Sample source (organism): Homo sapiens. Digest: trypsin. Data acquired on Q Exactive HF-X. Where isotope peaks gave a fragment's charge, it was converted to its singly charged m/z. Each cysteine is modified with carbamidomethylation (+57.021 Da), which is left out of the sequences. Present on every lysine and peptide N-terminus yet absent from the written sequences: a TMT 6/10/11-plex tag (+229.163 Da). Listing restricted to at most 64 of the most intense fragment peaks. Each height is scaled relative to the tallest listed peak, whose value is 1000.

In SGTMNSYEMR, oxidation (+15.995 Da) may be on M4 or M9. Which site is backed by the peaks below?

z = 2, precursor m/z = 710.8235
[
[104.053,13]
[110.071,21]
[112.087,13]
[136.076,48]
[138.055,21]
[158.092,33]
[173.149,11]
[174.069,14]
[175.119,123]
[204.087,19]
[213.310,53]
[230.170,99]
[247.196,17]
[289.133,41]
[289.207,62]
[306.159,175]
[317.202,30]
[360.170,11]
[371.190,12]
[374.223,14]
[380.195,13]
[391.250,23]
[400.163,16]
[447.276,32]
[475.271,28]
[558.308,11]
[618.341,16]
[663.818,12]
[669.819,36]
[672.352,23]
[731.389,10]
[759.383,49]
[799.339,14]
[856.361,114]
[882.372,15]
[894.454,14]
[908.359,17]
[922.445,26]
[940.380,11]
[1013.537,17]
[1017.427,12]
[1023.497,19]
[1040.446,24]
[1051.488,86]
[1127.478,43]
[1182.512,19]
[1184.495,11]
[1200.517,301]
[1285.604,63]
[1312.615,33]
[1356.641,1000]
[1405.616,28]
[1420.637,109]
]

The peptide is SGTM[Oxidation]NSYEMR; the site is M4. The ions y2+ at 306.159 and y6+ at 799.339 fit M4 and not M9.

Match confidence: very strong
Peak assignments: 104.053 imm(M); 112.087 imm(R-NH3); 136.076 imm(Y); 158.092 y1-NH3+; 175.119 y1+; 230.170 tag ion; 289.133 y2-NH3+; 289.207 a1+; 306.159 y2+; 317.202 b1+; 374.223 b2+; 447.276 a3+; 475.271 b3+; 558.308 b4-CH4SO+; 672.352 b5-CH4SO+; 759.383 b6-CH4SO+; 799.339 y6+; 882.372 y7-CH4SO+; 922.445 b7-CH4SO+; 1040.446 y9-CH4SO+; 1051.488 b8-CH4SO+; 1420.637 precursor+